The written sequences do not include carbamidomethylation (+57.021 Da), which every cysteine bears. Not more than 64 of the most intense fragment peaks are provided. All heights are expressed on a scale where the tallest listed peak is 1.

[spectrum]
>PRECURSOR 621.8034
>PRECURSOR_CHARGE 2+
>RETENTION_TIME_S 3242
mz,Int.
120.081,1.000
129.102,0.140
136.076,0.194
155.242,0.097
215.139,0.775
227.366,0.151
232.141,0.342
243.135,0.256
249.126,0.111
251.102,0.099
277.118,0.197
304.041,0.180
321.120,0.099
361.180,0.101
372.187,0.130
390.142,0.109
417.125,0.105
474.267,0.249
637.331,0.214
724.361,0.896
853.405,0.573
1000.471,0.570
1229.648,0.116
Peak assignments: immonium F at 120.08 | immonium Y at 136.08 | a(2) at 215.14 | y(2) at 232.14 | b(2) at 243.14 | int SY at 251.10 | int FE at 277.12 | y(3) at 361.18 | b(3)-H2O at 372.19 | y(4) at 474.27 | y(5) at 637.33 | y(6) at 724.36 | y(7) at 853.41 | y(8) at 1000.47
Ranked matches:
* ELFESYIEGR (99%)
Modified residues: none
Molecular formula: C56H83N13O19
Theoretical neutral mass: 1241.5928 Da
Precursor mass error: -0.5 ppm
Cleavages seen: 7 of 9
Organism: Bos taurus
Precursor neutral mass: 1241.592 Da

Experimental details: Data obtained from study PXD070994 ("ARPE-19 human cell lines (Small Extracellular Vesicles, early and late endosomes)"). Sample from Homo sapiens. Sample details: strain: ARPE-19; material: small extracellular vesicles. Digestion was done with trypsin. Run on Q Exactive HF.